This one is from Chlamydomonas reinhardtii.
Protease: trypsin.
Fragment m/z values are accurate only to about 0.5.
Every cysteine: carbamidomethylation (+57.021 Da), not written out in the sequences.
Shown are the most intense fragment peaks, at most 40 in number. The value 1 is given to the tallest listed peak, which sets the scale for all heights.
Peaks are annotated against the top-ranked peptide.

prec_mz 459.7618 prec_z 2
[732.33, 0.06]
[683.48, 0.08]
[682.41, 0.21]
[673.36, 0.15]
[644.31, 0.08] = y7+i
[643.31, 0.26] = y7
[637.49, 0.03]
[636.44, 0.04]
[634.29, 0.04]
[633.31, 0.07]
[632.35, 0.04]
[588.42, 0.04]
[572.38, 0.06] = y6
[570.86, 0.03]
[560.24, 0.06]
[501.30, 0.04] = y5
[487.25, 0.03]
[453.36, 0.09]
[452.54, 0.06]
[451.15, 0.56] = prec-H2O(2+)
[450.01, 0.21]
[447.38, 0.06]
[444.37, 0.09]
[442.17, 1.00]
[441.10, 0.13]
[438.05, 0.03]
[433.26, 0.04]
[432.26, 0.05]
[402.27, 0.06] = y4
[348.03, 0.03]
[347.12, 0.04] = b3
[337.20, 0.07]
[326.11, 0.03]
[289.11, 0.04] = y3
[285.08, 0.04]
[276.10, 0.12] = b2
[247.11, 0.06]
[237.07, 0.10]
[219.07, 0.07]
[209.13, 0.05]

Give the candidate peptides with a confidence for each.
{"FQAAVLGGR": "99%"}